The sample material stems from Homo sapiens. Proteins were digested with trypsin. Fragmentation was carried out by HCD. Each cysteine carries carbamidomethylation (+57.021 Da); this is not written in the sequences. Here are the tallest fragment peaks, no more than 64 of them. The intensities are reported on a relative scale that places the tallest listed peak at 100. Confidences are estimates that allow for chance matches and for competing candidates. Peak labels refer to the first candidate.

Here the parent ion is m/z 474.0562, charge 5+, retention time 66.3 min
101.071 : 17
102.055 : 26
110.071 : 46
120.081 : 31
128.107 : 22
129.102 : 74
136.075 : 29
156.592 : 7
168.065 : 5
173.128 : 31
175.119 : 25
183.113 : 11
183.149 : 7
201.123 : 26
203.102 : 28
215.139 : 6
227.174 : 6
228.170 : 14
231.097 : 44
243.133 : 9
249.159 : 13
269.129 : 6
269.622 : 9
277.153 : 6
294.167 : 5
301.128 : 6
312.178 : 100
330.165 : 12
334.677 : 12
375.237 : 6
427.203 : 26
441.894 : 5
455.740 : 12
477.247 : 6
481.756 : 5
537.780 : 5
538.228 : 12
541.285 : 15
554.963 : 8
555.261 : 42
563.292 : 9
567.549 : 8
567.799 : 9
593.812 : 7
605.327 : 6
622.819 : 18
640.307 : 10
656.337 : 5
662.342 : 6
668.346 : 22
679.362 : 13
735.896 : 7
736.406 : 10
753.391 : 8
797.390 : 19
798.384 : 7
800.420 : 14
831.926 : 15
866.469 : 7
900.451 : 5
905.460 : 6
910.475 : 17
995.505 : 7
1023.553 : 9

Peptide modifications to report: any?
No modifications to list.

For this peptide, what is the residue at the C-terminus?
The residue is arginine (R).

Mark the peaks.
immonium Q 101.071, immonium E 102.055, immonium H 110.071, immonium F 120.081, immonium Y 136.075, y2^2 156.592, a2 173.128, y1 175.119, b2-H2O 183.113, b2 201.123, TE-CO internal 203.102, LE-CO internal 215.139, IL internal 227.174, VK internal 228.170, TE internal 231.097, LE internal 243.133, YI-CO internal 249.159, y4-H2O^2 269.129, y4-NH3^2 269.622, YI internal 277.153, y2-H2O 294.167, HY internal 301.128, y2 312.178, b3 330.165, y5^2 334.677, VKF internal 375.237, y3 427.203, y10^3 441.894, y7^2 455.740, PLEH internal 477.247, y4-NH3 538.228, y13^3 554.963, y4 555.261, y9^2 593.812, PLEHY internal 640.307, y10^2 662.342, y5 668.346, PLEHYI internal 753.391, y6 797.390, y13^2 831.926, y14^2 905.460, y7 910.475, y8 1023.553

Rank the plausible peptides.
{"VTEVKFPLEHYILELQDHR": "confident"}

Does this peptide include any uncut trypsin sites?
The missed-cleavage count is 1, with no cut after K5.

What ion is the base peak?
m/z 312.178 corresponds to y2, i.e. the last 2 residues (HR), charge 1+.

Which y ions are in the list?
y1, y2, y3, y4, y5, y6, y7, y8, y9, y10, y13 and y14.

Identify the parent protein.
Nuclear pore membrane glycoprotein 210-like (NUP210L, Q5VU65), residues 282 to 300.